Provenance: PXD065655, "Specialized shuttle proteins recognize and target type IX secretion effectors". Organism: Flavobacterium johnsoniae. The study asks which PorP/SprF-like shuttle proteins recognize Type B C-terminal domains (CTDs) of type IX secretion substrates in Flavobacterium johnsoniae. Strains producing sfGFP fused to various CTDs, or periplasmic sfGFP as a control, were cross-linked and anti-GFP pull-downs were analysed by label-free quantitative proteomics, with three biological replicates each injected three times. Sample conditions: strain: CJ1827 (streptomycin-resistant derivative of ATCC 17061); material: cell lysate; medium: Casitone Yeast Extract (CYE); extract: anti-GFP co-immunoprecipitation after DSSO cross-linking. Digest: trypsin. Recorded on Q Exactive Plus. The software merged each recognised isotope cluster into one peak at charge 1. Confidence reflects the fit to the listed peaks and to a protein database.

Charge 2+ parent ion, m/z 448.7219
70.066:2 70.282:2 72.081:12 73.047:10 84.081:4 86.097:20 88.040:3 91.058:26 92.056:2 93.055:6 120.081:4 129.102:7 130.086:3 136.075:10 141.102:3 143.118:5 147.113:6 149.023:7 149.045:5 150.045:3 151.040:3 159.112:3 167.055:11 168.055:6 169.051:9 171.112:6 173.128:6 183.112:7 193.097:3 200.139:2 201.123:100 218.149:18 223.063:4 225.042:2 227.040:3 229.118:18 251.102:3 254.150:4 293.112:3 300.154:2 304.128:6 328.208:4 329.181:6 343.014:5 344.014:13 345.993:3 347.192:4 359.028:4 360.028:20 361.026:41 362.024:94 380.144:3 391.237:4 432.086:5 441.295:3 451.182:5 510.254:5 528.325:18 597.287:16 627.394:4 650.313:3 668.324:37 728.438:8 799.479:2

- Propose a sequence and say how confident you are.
  * DLASYEAK [0.99]

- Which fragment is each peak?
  [(147.113, "y1 +K"), (218.149, "y2 +A"), (347.192, "y3 +E"), (510.254, "y4 +Y"), (597.287, "y5 +S"), (668.324, "y6 +A"), (229.118, "b2 +DL"), (300.154, "b3 +A"), (129.102, "y1-H2O"), (130.086, "y1-NH3"), (200.139, "y2-H2O"), (329.181, "y3-H2O"), (650.313, "y6-H2O"), (88.040, "a1"), (201.123, "a2"), (380.144, "internal-SYE"), (451.182, "internal-ASYE"), (84.081, "immonium K-NH3"), (86.097, "immonium L/I"), (136.075, "immonium Y")]

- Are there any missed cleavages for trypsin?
  No, none.

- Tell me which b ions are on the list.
  b2 and b3.

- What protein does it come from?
  Glutathione hydrolase proenzyme (BKM63_21675, A0A1J7C2X1), residues 244 to 251 (shared; other genes: 1).

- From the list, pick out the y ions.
  y1, y2, y3, y4, y5 and y6.